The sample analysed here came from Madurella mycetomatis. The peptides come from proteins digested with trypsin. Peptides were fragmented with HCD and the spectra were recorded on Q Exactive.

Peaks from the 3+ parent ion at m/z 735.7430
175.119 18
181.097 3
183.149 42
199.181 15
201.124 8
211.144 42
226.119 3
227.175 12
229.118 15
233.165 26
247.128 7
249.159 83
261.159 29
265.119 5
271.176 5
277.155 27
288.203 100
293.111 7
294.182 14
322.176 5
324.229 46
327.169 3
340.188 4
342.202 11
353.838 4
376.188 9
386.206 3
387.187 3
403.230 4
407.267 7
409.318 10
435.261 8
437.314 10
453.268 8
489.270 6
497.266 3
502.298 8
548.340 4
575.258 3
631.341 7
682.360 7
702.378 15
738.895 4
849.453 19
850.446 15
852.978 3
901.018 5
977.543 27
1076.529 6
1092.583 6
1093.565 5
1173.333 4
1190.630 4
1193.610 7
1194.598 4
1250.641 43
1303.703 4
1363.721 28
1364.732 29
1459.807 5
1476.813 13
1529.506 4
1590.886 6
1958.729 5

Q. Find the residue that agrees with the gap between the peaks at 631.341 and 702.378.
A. A gap of 71.037 fits alanine (A), residue mass 71.037.

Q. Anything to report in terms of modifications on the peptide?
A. No modifications to list.

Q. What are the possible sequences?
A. LYEPILILGTDKFAEVDIR
Conf.: 99%
Not ruled out: nothing close

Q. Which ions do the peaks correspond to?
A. 175.119 = y1+, 183.149 = int PI-CO, 199.181 = int IL-CO, 201.124 = int EV-CO, 211.144 = int PI, 227.175 = int IL, 229.118 = int EV, 249.159 = a2+, 265.119 = int YE-CO, 271.176 = y2-NH3+, 277.155 = b2+, 288.203 = y2+, 293.111 = int YE, 322.176 = int EPI-H2O, 324.229 = int PIL, 340.188 = int EPI, 386.206 = y3-NH3+, 387.187 = int LGTD, 403.230 = y3+, 437.314 = int PILI, 453.268 = int EPIL, 489.270 = y8++, 502.298 = y4+, 631.341 = y5+, 682.360 = y12++, 702.378 = y6+, 849.453 = y7+, 977.543 = y8+, 1193.610 = y10+, 1250.641 = y11+, 1363.721 = y12+, 1364.732 = y12+ isotope, 1476.813 = y13+

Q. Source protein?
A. 40S ribosomal protein S16 (MMYC01_202604, A0A175WA88), residues 47 to 65.

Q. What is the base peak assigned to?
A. m/z 288.203 = y2+; the last 2 residues (IR), charge 1+.